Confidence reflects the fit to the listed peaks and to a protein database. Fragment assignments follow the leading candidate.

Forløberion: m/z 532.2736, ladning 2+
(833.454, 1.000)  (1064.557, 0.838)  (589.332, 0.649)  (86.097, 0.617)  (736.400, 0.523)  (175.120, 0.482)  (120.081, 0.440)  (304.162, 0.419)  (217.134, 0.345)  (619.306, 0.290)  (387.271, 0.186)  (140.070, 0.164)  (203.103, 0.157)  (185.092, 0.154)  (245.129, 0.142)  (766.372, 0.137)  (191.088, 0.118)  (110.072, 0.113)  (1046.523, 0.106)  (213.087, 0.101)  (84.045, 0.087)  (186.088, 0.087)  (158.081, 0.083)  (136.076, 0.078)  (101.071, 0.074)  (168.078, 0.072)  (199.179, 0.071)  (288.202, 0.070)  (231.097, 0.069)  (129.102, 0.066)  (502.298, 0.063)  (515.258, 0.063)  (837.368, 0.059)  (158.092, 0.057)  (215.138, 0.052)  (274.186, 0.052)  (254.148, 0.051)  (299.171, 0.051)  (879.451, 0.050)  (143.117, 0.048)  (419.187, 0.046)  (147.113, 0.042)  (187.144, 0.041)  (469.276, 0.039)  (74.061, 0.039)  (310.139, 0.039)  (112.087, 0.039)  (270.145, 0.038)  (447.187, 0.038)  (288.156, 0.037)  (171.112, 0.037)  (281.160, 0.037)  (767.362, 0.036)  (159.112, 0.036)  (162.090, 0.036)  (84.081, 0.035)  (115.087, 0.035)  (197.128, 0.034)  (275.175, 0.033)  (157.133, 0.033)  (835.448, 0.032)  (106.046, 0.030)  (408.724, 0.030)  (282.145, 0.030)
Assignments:
m/z 175.12: y(1) +R
m/z 274.19: y(2) +V
m/z 387.27: y(3) +I
m/z 502.30: y(4) +D
m/z 589.33: y(5) +S
m/z 736.40: y(6) +F
m/z 833.45: y(7) +P
m/z 231.10: b(2) +ET
m/z 158.09: y(1)-NH3
m/z 213.09: b(2)-H2O
m/z 310.14: b(3)-H2O
m/z 203.10: a(2)
m/z 217.13: internal-PF-CO
m/z 245.13: internal-PF
m/z 447.19: internal-PFSD
m/z 74.06: imm T
m/z 84.05: imm E-H2O
m/z 86.10: imm L/I
m/z 112.09: imm R-NH3
m/z 120.08: imm F
Suggested sequence: ETPFSDIVR
Certainty: near certain, 99%
Mods: none
Molecular formula: C47H74N12O16
Calculated monoisotopic mass: 1062.5346 Da
Precursor mass error: -1.8 ppm
Matched intensity: 56%
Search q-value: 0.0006
Order not shown by the fragments: E1-T2

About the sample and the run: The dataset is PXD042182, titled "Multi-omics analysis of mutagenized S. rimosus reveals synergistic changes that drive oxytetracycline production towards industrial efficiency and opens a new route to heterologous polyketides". Sample organism: Streptomyces rimosus subsp. rimosus. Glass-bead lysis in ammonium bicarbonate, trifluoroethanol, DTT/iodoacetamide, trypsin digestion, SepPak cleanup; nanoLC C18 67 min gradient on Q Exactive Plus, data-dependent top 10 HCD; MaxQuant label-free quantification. The sample: material: cells. Digestion protease: trypsin. Fragment peaks have been charge-reduced to 1+ wherever their charge could be determined.